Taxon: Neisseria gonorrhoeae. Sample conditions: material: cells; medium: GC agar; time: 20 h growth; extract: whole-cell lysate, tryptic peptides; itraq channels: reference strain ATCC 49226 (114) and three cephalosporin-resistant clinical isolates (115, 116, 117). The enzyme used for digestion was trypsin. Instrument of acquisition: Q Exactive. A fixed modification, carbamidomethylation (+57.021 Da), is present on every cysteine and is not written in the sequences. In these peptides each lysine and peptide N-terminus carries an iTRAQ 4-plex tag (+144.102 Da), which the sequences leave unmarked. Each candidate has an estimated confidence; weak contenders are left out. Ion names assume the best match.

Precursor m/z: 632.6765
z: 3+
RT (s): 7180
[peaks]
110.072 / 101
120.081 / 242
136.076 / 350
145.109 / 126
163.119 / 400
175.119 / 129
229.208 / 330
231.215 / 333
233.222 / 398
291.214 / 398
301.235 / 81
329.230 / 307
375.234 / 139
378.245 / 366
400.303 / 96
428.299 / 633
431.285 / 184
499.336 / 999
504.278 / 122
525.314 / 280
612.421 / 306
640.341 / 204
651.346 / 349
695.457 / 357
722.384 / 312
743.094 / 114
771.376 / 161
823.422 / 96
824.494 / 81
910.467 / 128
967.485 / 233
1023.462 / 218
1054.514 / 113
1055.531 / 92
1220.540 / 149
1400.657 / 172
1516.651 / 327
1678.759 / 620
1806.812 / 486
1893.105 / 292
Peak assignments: {"y1 +R": 175.119, "y3 +IS": 375.234, "y4 +E": 504.278, "y5 +F": 651.346, "y6 +A": 722.384, "y8 +ST": 910.467, "y9 +G": 967.485, "y10 +S": 1054.514, "b2 +AI": 329.230, "b3 +V": 428.299, "b4 +A": 499.336, "b5 +L": 612.421, "b6-H2O": 695.457, "b7-H2O": 824.494, "a2": 301.235, "a3": 400.303, "imm F": 120.081, "whole tag": 145.109}
Best hit: AIVALTESGSTAFEISR 99%
Elemental formula: C80[13C]3H138N21[15N]O28
Theoretical neutral mass: 1895.0122 Da
Bonds covered: 12 of 16
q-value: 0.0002